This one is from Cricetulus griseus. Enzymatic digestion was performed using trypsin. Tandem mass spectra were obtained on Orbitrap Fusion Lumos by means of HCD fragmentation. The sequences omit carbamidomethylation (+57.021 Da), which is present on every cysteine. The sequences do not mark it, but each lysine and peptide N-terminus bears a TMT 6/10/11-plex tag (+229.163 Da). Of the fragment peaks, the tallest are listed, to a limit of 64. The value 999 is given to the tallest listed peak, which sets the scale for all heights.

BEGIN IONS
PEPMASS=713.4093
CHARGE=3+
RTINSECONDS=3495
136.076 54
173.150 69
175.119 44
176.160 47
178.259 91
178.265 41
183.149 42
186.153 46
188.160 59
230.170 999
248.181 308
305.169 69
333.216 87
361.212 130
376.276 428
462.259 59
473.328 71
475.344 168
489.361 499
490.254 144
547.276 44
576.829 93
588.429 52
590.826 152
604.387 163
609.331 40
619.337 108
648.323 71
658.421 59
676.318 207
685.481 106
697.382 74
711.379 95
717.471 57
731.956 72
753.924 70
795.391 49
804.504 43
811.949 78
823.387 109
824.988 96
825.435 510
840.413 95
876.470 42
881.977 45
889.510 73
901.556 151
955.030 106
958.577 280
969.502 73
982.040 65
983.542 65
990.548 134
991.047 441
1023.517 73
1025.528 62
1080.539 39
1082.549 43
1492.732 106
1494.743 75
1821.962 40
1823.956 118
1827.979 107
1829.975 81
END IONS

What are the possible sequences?
MEGEFKGPSIDIK
ID confidence: confident
Next best: none

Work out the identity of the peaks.
tag ion 230.170
b11^2 825.435
y2 489.361
y1 376.276
y7 958.577
b4 676.318
y3 604.387
b6^2 590.826
y6 901.556
b2 490.254
b1 361.212
b5 823.387
b7^2 619.337
y11^2 824.988
b9^2 711.379
a1 333.216
y12^2 889.510
y9^2 731.956
a4 648.323
y8^2 658.421
a2 462.259
y4 717.471
a5 795.391
b12^2 881.977
b3 547.276
y5 804.504

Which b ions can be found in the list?
b1, b2, b3, b4, b5, b6, b7, b9, b11 and b12.

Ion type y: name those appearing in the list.
y1, y2, y3, y4, y5, y6, y7, y8, y9, y11 and y12.